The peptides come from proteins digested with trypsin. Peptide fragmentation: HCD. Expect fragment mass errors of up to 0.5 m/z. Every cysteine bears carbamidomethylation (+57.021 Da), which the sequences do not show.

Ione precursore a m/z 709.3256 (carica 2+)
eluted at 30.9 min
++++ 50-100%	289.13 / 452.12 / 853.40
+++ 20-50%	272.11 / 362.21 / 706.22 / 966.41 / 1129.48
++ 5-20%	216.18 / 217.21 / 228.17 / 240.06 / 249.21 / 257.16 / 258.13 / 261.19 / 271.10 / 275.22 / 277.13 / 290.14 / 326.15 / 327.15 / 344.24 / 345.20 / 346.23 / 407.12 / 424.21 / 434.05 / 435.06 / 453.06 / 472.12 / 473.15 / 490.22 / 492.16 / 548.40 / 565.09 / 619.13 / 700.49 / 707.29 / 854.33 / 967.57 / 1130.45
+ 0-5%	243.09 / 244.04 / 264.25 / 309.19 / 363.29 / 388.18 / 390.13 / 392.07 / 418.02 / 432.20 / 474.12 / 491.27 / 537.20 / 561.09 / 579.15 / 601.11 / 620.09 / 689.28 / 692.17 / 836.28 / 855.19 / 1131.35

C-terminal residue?
K, that is, lysine.

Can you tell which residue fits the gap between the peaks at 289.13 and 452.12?
gap=162.99; residue=tyrosine (Y); residue mass=163.06

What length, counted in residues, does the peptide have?
11 residues.

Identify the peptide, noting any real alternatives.
CQYLFSEQSQK (99%)

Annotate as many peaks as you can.
  275.22 y2
  362.21 y3
  490.22 y4
  619.13 y5
  706.22 y6
  853.40 y7
  966.41 y8
  1129.48 y9
  289.13 b2
  452.12 b3
  257.16 y2-18
  258.13 y2-17
  344.24 y3-18
  472.12 y4-18
  473.15 y4-17
  689.28 y6-17
  836.28 y7-17
  271.10 b2-18
  272.11 b2-17
  434.05 b3-18
  435.06 b3-17
  261.19 a2
  424.21 a3
  537.20 a4
  700.49 prec-18^2
  363.29 y3 iso1
  453.06 b3 iso1
  474.12 y4-17 iso1
  491.27 y4 iso1
  620.09 y5 iso1
  707.29 y6 iso1
  854.33 y7 iso1
  967.57 y8 iso1
  1130.45 y9 iso1

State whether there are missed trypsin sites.
None.

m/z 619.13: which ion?
Ion: y5. m/z: 619.13. Corresponds to the last 5 residues (EQSQK), charge 1+.

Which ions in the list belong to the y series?
y2, y3, y4, y5, y6, y7, y8 and y9.